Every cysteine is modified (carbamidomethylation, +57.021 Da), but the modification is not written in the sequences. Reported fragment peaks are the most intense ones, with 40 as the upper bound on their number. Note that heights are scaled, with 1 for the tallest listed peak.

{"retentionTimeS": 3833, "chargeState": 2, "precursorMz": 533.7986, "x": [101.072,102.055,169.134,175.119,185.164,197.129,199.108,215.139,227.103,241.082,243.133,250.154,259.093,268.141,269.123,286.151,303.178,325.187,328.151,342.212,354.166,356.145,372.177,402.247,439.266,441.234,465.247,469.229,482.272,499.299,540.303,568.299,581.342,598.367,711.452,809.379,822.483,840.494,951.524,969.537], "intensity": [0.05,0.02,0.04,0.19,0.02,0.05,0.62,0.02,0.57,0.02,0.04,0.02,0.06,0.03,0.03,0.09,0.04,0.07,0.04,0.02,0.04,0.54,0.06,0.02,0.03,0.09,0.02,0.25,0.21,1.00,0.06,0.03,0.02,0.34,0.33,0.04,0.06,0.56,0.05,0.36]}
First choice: PEELVPVQR, 99%
Calculated monoisotopic mass: 1065.5819 Da
Mass error: +0.7 ppm
Bond coverage: 8 of 8
Neutral mass: 1065.583 Da
Termini: one end was not made by the enzyme
Order not shown by the fragments: none
What each peak is:
| m/z | ion |
|---|---|
| 101.07 | immonium Q |
| 102.06 | immonium E |
| 169.13 | int. VP-CO |
| 175.12 | y1 |
| 197.13 | int. VP |
| 199.11 | a2 |
| 215.14 | int. EL-CO |
| 227.10 | b2 |
| 241.08 | int. EE-H2O |
| 243.13 | int. EL |
| 250.15 | y4²⁺ |
| 259.09 | int. EE |
| 286.15 | y2-NH3 |
| 303.18 | y2 |
| 325.19 | int. PVQ |
| 328.15 | a3 |
| 354.17 | int. EEL-H2O |
| 356.15 | b3 |
| 372.18 | int. EEL |
| 402.25 | y3 |
| 441.23 | a4 |
| 469.23 | b4 |
| 482.27 | y4-NH3 |
| 499.30 | y4 |
| 540.30 | a5 |
| 568.30 | b5 |
| 581.34 | y5-NH3 |
| 598.37 | y5 |
| 711.45 | y6 |
| 822.48 | y7-H2O |
| 840.49 | y7 |
| 951.52 | y8-H2O |
| 969.54 | y8 |

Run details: Proteins were proteolysed with trypsin. Setup: Q Exactive HF, HCD.